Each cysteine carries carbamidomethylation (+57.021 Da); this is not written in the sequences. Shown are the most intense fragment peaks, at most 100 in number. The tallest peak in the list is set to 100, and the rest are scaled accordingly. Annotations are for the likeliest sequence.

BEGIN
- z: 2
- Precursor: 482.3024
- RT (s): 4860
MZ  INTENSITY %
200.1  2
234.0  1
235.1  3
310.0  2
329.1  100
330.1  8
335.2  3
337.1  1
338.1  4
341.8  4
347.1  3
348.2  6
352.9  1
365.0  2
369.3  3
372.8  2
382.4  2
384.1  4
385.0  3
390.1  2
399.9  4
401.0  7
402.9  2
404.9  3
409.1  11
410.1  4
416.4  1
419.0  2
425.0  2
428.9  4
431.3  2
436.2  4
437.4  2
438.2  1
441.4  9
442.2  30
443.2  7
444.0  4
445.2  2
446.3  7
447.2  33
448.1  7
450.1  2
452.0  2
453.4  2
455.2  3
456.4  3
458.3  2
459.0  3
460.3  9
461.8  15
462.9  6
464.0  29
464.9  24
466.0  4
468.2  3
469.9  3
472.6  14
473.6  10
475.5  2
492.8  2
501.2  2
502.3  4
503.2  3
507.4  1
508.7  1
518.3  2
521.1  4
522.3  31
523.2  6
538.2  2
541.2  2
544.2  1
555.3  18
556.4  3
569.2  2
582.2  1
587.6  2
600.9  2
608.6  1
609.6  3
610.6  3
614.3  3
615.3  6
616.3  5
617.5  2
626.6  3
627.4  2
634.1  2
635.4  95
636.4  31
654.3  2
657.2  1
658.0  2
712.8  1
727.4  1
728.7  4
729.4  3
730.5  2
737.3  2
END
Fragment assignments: 329.1 [y3] | 442.2 [y4] | 555.3 [y5] | 338.1 [b3] | 409.1 [b4] | 522.3 [b5] | 635.4 [b6] | 410.1 [b4 isotope] | 443.2 [y4 isotope] | 523.2 [b5 isotope] | 556.4 [y5 isotope] | 636.4 [b6 isotope]
Shortlist:
* [-17.0265]-QILALIPGR | likely
Observed mass: 962.590 Da

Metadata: Protease for the digest: trypsin. Fragmentation was done with CID. Low-resolution MS/MS; allow 0.5 m/z on fragment masses.